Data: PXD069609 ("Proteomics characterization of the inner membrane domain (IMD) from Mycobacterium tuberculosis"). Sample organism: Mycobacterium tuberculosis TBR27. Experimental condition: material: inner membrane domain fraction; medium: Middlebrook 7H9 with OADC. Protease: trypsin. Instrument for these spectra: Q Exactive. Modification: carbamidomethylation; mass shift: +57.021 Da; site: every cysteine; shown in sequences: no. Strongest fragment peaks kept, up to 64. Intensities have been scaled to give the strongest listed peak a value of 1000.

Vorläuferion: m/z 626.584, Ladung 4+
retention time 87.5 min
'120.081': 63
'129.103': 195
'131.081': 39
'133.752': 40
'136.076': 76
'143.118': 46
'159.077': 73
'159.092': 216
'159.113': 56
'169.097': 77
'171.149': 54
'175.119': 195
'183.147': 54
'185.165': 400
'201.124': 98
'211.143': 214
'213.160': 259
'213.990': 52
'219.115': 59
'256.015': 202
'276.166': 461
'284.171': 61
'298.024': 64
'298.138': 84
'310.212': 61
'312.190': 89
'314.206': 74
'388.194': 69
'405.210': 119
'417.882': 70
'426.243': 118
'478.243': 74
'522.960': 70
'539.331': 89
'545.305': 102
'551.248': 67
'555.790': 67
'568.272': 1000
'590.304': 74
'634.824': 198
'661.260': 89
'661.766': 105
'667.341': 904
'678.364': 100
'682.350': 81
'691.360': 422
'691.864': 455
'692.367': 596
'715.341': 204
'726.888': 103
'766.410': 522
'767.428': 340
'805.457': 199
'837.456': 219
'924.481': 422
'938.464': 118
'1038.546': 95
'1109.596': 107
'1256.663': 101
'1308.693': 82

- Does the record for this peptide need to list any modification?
  No, none to report.

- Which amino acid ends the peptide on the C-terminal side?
  R = arginine.

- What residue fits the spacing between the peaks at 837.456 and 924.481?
  They sit 87.025 apart, and that matches serine (S) (residue mass 87.032).

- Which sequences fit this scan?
    TGAWEGLKPAELAGVVSAVVYETR	0.99

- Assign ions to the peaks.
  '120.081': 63 [unknown]
'129.103': 195 [unknown]
'131.081': 39 [a2]
'133.752': 40 [unknown]
'136.076': 76 [Imm-Y]
'143.118': 46 [unknown]
'159.077': 73 [b2]
'159.092': 216 [Imm-W]
'159.113': 56 [unknown]
'169.097': 77 [internal-PA]
'171.149': 54 [unknown]
'175.119': 195 [y1]
'183.147': 54 [unknown]
'185.165': 400 [unknown]
'201.124': 98 [unknown]
'211.143': 214 [unknown]
'213.160': 259 [unknown]
'213.990': 52 [unknown]
'219.115': 59 [unknown]
'256.015': 202 [unknown]
'276.166': 461 [y2]
'284.171': 61 [unknown]
'298.024': 64 [unknown]
'298.138': 84 [internal-PAE]
'310.212': 61 [unknown]
'312.190': 89 [unknown]
'314.206': 74 [unknown]
'388.194': 69 [unknown]
'405.210': 119 [y3]
'417.882': 70 [unknown]
'426.243': 118 [unknown]
'478.243': 74 [unknown]
'522.960': 70 [unknown]
'539.331': 89 [unknown]
'545.305': 102 [unknown]
'551.248': 67 [y4-NH3]
'555.790': 67 [unknown]
'568.272': 1000 [y4]
'590.304': 74 [unknown]
'634.824': 198 [unknown]
'661.260': 89 [unknown]
'661.766': 105 [unknown]
'667.341': 904 [y5]
'678.364': 100 [unknown]
'682.350': 81 [b14-H2O^2]
'691.360': 422 [b14^2]
'691.864': 455 [b14^2+i]
'692.367': 596 [b14^2+2i]
'715.341': 204 [b7]
'726.888': 103 [unknown]
'766.410': 522 [y6]
'767.428': 340 [unknown]
'805.457': 199 [unknown]
'837.456': 219 [y7]
'924.481': 422 [y8]
'938.464': 118 [unknown]
'1038.546': 95 [unknown]
'1109.596': 107 [unknown]
'1256.663': 101 [unknown]
'1308.693': 82 [unknown]

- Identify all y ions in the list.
  y1, y2, y3, y4, y5, y6, y7 and y8.

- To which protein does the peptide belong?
  Probable helicase HelY (helY, P9WMR1), residues 754 to 777.

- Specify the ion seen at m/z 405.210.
  At m/z 405.210 the ion is y3, which denotes the last 3 residues (ETR), charge 1+.